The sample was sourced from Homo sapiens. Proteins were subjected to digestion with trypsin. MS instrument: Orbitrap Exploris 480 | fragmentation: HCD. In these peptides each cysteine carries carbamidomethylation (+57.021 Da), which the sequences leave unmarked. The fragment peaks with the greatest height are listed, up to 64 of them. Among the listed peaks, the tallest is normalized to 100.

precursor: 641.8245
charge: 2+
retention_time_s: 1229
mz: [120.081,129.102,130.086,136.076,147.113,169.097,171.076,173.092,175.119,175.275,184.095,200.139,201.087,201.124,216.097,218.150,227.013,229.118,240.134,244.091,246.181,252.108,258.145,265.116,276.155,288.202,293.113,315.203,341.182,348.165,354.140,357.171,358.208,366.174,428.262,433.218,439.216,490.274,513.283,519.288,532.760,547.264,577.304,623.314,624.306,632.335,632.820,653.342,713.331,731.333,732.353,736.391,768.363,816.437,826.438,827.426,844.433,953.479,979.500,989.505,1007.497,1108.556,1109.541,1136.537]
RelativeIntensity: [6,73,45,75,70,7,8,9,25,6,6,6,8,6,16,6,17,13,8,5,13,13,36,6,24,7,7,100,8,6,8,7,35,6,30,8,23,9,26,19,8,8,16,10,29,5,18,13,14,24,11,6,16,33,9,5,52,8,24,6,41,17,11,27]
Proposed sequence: EFRNPSIYEK (confidence 99%)
Monoisotopic mass: 1281.6354 Da
Mass error: -0.7 ppm
Source protein: SAP30-binding protein (SAP30BP, Q9UHR5)
Protein positions: 158-167
Observed mass: 1281.634 Da
Peak labels:
147.113 y1
276.155 y2
439.216 y3
736.391 y6
577.304 y9^2
433.218 b3
547.264 b4
731.333 b6
366.174 b6^2
844.433 b7
1007.497 b8
1136.537 b9
129.102 y1-H2O
130.086 y1-NH3
258.145 y2-H2O
989.505 y8-NH3
713.331 b6-H2O
357.171 b6-H2O^2
816.437 a7
979.500 a8
632.820 precursor-H2O^2
201.124 internal SI
265.116 internal YE-CO
293.113 internal YE
120.081 imm(F)
136.076 imm(Y)